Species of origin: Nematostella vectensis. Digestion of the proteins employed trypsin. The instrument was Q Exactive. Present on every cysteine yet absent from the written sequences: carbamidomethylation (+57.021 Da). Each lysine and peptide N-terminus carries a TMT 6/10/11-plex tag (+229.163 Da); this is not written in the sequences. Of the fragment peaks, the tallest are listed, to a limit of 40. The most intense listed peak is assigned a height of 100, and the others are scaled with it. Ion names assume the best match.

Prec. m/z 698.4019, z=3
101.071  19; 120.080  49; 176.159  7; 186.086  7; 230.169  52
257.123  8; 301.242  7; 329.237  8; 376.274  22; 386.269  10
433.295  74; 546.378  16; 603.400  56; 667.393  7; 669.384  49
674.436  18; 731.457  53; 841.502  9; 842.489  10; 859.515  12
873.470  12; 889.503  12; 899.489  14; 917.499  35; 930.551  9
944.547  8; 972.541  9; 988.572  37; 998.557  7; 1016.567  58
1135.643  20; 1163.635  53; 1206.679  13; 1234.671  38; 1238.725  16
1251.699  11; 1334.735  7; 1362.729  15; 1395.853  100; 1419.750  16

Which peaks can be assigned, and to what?
376.274	y1 +K
433.295	y2 +G
546.378	y3 +L
603.400	y4 +G
674.436	y5 +A
731.457	y6 +G
859.515	y7 +Q
930.551	y8 +A
386.269	b1 +R
669.384	b4 +PAD
917.499	b6 +FT
1016.567	b7 +V
1163.635	b8 +F
1234.671	b9 +A
1362.729	b10 +Q
1419.750	b11 +G
842.489	y7-NH3
899.489	b6-H2O
998.557	b7-H2O
889.503	a6
988.572	a7
1135.643	a8
1206.679	a9
1334.735	a10
186.086	internal QG
257.123	internal AQG
101.071	imm. Q
120.080	imm. F
230.169	tag ion

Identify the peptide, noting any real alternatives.
RPADFTVFAQGAGLGK (confidence 99%)